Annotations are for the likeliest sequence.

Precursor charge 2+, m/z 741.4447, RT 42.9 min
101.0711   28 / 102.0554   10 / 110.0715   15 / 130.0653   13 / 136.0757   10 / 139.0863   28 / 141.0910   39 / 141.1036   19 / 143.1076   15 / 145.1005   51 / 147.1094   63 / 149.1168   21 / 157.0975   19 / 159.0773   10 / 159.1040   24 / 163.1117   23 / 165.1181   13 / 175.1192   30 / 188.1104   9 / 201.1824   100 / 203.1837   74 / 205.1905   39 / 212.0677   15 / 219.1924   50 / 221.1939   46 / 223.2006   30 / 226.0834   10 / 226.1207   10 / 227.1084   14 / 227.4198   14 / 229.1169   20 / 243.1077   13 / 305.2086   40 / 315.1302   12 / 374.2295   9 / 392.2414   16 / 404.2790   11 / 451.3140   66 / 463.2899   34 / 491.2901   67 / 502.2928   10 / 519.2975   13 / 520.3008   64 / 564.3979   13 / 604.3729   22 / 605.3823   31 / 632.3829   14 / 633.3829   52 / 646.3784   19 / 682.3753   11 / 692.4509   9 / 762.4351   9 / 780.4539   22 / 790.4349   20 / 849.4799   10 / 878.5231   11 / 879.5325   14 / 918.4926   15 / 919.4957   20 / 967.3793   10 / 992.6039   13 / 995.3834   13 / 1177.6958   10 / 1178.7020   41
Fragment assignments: b1 = 491.2901; y1 = 451.3140; cleaved tag = 305.2086; a1 = 463.2899; Imm-Q = 101.0711; b2 = 604.3729; b4 = 790.4349; b5 = 918.4926; y2 = 564.3979; y5 = 878.5231; Imm-E = 102.0554; y3 = 692.4509; a4 = 762.4351
Candidate peptides:
1. [iTRAQ8plex]-WLGEQLK[iTRAQ8plex], 98%
Calculated monoisotopic mass: 1480.8863 Da; Share of listed intensity explained: 22%; Measured neutral mass: 1480.875 Da; Stretches of unproven order: G3-E4

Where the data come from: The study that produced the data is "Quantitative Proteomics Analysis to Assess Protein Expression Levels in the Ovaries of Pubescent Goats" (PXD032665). The origin of the sample is Capra hircus. Conditions of this sample: strain: Anhui white goat; material: ovary; itraq mix: prepubertal and pubertal ovaries. Proteolysis was carried out with trypsin. Spectra from Q Exactive HF.